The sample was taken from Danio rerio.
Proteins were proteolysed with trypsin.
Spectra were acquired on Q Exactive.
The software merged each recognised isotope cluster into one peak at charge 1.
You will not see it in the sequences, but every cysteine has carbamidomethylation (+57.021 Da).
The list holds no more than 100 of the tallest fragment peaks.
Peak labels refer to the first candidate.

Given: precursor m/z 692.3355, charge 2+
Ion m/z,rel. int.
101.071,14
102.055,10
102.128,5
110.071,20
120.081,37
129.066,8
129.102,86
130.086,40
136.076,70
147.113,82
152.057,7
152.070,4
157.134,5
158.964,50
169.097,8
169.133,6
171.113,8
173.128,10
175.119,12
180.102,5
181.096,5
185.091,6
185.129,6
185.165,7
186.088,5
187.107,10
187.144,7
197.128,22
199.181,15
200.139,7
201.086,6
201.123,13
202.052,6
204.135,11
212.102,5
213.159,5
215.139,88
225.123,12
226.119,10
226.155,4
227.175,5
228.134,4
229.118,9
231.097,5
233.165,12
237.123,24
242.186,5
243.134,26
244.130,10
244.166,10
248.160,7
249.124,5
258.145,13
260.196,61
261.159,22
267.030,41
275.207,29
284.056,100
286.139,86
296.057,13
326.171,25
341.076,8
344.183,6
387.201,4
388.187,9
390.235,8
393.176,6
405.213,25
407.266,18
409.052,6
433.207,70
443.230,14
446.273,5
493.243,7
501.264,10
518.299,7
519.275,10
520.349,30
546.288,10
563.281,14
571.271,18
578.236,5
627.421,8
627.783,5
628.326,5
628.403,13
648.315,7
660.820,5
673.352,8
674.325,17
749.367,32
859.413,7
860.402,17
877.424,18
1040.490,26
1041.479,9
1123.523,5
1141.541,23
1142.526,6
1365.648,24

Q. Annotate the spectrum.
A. 147.113 [y1] | 275.207 [y2] | 390.235 [y3] | 519.275 [y4] | 648.315 [y5] | 749.367 [y6] | 877.424 [y7] | 1040.490 [y8] | 1141.541 [y9] | 571.271 [y9 2+] | 243.134 [b2] | 344.183 [b3] | 129.102 [y1-H2O] | 130.086 [y1-NH3] | 501.264 [y4-H2O] | 859.413 [y7-H2O] | 860.402 [y7-NH3] | 1123.523 [y9-H2O] | 225.123 [b2-H2O] | 326.171 [b3-H2O] | 102.055 [a1] | 215.139 [a2] | 393.176 [TYQ internal] | 101.071 [immonium Q] | 136.076 [immonium Y]

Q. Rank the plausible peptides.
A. ELTYQTEEDKK (secure)

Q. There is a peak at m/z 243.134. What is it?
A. Ion b2 is the peak at m/z 243.134: the first 2 residues (EL), charge 1+.

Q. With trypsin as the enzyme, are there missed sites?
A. Missed cleavage count: 1; located after K10.